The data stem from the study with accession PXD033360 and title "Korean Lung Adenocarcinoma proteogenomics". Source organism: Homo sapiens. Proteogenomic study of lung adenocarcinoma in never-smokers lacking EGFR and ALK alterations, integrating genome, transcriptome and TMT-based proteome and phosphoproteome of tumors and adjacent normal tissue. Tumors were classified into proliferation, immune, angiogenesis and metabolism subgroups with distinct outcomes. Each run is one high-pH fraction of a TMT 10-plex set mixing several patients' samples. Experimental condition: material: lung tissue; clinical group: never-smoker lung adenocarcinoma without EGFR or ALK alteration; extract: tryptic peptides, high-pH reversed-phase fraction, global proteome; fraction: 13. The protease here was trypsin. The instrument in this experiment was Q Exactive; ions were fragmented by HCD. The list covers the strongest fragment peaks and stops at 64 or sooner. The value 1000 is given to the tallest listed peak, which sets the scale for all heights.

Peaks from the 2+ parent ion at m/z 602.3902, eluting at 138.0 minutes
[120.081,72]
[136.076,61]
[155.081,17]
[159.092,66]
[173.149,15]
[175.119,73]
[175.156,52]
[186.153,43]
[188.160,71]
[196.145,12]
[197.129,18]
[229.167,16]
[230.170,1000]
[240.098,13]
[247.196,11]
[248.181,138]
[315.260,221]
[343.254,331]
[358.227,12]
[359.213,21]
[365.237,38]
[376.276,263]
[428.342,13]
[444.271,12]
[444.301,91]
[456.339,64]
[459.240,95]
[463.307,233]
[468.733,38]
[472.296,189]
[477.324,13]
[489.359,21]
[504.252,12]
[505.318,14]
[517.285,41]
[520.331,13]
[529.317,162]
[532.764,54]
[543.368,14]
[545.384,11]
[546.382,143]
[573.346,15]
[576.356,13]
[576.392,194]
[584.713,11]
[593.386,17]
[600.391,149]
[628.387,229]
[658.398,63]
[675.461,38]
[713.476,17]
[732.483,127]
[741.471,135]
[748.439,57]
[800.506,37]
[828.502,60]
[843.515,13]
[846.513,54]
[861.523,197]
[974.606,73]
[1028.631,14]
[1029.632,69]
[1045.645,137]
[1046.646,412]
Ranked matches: {"(+229.16)-LEGVISK(+229.16)": 0.45, "(+229.16)-IEGVISK(+229.16)": 0.45, "(+229.16)-LEGVLSK(+229.16)": 0.05}
Leucine and isoleucine cannot be told apart here.
Observed mass: 1202.766 Da
Annotation under the best match:
cleaved tag	230.170
a1	315.260
b1	343.254
y5-NH3++	358.227
y1	376.276
a2	444.301
y2	463.307
b2	472.296
b3	529.317
y3	576.392
precursor-H2O++	593.386
a4	600.391
b4	628.387
y4	675.461
a5	713.476
y5	732.483
b5	741.471
a6	800.506
b6	828.502
y6-H2O	843.515
y6	861.523